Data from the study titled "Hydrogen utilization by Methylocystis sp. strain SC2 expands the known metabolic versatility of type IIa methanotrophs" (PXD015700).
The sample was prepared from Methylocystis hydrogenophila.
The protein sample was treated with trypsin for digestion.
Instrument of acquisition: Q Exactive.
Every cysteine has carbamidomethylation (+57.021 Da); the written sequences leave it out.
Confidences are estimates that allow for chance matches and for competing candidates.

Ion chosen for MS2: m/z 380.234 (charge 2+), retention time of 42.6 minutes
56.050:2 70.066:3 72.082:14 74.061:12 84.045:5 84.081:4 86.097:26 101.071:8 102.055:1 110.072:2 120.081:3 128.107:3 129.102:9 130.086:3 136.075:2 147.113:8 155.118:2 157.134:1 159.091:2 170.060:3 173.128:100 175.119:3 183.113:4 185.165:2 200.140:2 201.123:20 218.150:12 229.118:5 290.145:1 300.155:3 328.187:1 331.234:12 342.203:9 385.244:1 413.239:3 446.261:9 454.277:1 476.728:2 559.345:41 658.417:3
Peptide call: TVIDLAK
P(correct): 99%
Close rivals: -
Formula: C34H62N8O11
Share of listed intensity explained: 86%
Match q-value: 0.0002
Neutral mass: 758.453 Da
Order not fixed by the main ion series: none
Annotation:
* 147.11 = y1
* 218.15 = y2
* 331.23 = y3
* 446.26 = y4
* 559.35 = y5
* 658.42 = y6
* 201.12 = b2
* 129.10 = y1-H2O
* 130.09 = y1-NH3
* 200.14 = y2-H2O
* 183.11 = b2-H2O
* 74.06 = a1
* 173.13 = a2
* 229.12 = int(ID)
* 300.16 = int(DLA)
* 328.19 = int(VID)
* 342.20 = int(IDL)
* 413.24 = int(IDLA)
* 72.08 = imm(V)
* 84.08 = imm(K-NH3)
* 86.10 = imm(L/I)